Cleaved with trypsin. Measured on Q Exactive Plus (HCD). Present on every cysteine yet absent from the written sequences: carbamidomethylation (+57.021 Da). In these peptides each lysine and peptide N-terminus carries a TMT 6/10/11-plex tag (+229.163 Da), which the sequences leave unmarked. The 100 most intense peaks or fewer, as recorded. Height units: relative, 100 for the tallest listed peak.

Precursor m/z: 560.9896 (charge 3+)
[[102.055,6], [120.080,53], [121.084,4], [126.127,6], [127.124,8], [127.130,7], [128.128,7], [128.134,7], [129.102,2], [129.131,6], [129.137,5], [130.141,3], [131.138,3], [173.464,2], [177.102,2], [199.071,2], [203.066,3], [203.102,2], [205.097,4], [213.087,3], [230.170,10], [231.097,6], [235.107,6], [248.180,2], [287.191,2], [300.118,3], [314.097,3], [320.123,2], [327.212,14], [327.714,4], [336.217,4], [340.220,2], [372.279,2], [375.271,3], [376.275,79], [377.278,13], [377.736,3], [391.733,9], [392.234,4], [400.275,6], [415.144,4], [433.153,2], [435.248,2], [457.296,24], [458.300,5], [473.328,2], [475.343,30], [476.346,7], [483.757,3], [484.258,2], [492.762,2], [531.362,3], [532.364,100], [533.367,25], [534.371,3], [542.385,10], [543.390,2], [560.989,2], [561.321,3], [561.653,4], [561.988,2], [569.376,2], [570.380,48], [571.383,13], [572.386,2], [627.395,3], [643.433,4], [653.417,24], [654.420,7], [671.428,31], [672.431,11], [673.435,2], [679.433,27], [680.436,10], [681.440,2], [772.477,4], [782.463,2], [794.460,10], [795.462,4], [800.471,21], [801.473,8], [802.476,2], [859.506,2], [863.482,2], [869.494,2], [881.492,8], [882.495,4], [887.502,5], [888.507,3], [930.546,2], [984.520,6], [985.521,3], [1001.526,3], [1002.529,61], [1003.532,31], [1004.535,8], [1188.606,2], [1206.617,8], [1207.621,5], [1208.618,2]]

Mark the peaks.
y1 +K: 376.275
y2 +V: 475.343
y3 +G: 532.364
y4 +F: 679.433
y4++: 340.220
y5 +D: 794.460
y6 +S: 881.492
b1 +G: 287.191
b2 +L: 400.275
b3 +G: 457.296
b4 +L: 570.380
b5 +T: 671.428
b6 +E: 800.471
b7 +S: 887.502
b8 +D: 1002.529
b10 +FG: 1206.617
y6-H2O: 863.482
b5-H2O: 653.417
b6-H2O: 782.463
b7-H2O: 869.494
b8-H2O: 984.520
b10-H2O: 1188.606
a2: 372.279
a4: 542.385
a5: 643.433
a6: 772.477
a7: 859.506
parent+++: 560.989
int. FG-CO: 177.102
int. SD: 203.066
int. TE-CO: 203.102
int. FG: 205.097
int. TE-H2O: 213.087
int. TE: 231.097
int. DFG: 320.123
int. TESD: 433.153
E immonium: 102.055
F immonium: 120.080
tag ion: 230.170
reporter: 126.127
reporter: 127.124
reporter: 127.130
reporter: 128.128
reporter: 128.134
reporter: 129.131
reporter: 129.137
reporter: 130.141
reporter: 131.138
F immonium M+1: 121.084
y1 M+1: 377.278
b3 M+1: 458.300
y2 M+1: 476.346
y3 M+1: 533.367
y3 M+2: 534.371
a4 M+1: 543.390
parent+++ M+1: 561.321
parent+++ M+2: 561.653
parent+++ M+3: 561.988
b4 M+1: 571.383
b4 M+2: 572.386
b5-H2O M+1: 654.420
b5 M+1: 672.431
b5 M+2: 673.435
y4 M+1: 680.436
y4 M+2: 681.440
y5 M+1: 795.462
b6 M+1: 801.473
b6 M+2: 802.476
y6 M+1: 882.495
b7 M+1: 888.507
b8-H2O M+1: 985.521
b8 M+1: 1003.532
b8 M+2: 1004.535
b10 M+1: 1207.621
b10 M+2: 1208.618

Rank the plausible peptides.
1. GLGLTESDFGVK | 99%

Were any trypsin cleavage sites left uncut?
It has none.